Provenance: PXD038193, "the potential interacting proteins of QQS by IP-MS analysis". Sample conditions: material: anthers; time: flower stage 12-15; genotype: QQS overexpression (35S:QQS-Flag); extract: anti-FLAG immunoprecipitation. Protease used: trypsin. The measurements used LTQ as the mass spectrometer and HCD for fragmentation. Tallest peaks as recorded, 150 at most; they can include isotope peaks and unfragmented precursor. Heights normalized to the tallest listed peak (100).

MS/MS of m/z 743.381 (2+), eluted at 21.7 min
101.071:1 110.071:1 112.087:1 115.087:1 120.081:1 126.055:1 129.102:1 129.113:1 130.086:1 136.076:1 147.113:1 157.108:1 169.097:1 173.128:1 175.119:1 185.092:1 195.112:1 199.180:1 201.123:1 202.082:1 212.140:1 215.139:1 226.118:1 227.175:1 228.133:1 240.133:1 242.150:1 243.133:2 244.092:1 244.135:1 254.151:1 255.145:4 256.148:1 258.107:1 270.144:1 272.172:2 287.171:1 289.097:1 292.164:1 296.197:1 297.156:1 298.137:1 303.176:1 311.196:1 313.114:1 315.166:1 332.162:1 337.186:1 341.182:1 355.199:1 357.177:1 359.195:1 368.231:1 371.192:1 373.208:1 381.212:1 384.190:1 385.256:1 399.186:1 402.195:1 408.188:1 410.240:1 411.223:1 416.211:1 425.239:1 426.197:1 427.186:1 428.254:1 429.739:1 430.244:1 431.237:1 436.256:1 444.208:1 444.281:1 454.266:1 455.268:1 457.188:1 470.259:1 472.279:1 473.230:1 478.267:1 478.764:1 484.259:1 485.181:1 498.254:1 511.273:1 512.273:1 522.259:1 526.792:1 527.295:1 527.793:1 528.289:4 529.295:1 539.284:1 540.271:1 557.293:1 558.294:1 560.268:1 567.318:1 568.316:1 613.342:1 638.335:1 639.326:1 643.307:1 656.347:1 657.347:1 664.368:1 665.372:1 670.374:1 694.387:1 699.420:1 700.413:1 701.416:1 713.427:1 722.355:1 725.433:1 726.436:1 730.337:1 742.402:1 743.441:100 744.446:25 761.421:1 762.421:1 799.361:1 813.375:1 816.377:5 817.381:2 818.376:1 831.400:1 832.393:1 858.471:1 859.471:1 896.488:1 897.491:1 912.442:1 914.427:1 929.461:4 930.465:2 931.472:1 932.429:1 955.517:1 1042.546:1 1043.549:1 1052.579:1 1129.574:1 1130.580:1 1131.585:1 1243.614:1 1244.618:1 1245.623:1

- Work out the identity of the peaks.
  imm(Q) 101.071
imm(R-NH3) 112.087
imm(R) 129.113
y1-H2O 157.108
int SL-CO 173.128
y1 175.119
int LI-CO 199.180
int SL 201.123
int NS 202.082
a2 215.139
int QP 226.118
int LI 227.175
b2 243.133
int EN 244.092
b2 M+1 244.135
int C[Carbamidomethyl]Q 289.097
int NSL-H2O 297.156
y2 303.176
int NSL 315.166
b3 357.177
a4 416.211
b4-H2O 426.197
b4-NH3 427.186
y3 431.237
b4 444.208
y4 528.289
a5 529.295
b5-H2O 539.284
b5-NH3 540.271
b5 557.293
b5 M+1 558.294
y5-NH3 639.326
y5 656.347
y5 M+1 657.347
b6 670.374
b7-NH3 813.375
y6 816.377
y6 M+1 817.381
y7-NH3 912.442
y7 929.461
y7 M+1 930.465
y7 M+2 931.472
y8 1042.546
y8 M+1 1043.549
y9 1129.574
y9 M+1 1130.580
y9 M+2 1131.585
y10 1243.614
y10 M+1 1244.618
y10 M+2 1245.623

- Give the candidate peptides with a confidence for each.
  1) LENSLIC[Carbamidomethyl]QPQQR	secure, 99%

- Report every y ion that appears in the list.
  y1, y2, y3, y4, y5, y6, y7, y8, y9 and y10.